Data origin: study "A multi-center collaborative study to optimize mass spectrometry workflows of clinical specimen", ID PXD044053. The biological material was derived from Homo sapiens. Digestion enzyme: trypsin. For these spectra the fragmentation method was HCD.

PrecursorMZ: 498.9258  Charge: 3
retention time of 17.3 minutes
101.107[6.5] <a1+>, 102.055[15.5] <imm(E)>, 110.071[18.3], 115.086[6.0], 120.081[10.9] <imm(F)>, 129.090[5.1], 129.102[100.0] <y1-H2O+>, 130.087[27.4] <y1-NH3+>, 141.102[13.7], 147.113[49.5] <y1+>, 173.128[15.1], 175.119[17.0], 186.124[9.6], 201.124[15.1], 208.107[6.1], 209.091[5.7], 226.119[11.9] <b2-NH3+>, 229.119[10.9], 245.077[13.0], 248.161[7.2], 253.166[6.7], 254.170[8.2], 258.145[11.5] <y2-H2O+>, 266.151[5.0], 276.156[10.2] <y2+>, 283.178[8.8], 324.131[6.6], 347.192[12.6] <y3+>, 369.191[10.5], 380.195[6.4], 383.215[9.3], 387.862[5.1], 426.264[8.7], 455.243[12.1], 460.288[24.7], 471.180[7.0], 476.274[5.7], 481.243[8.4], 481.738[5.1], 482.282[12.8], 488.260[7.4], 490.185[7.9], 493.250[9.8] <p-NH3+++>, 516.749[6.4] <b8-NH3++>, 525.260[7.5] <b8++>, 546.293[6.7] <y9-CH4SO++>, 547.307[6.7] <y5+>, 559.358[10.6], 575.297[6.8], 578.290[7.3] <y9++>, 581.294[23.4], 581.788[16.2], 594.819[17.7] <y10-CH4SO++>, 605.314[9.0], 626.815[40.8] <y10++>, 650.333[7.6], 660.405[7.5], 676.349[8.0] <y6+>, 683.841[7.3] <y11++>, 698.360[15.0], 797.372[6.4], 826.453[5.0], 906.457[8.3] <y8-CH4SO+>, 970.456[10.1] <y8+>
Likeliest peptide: KNPK[+57.0215]FM[+15.9949]ETVAEK 90%
Mods: carbamidomethylation on K4 and oxidation on M6 | Elemental formula: C65H107N17O21S | Calculated mass: 1493.7548 Da | Precursor error: +0.5 ppm | Protein's organism: Homo sapiens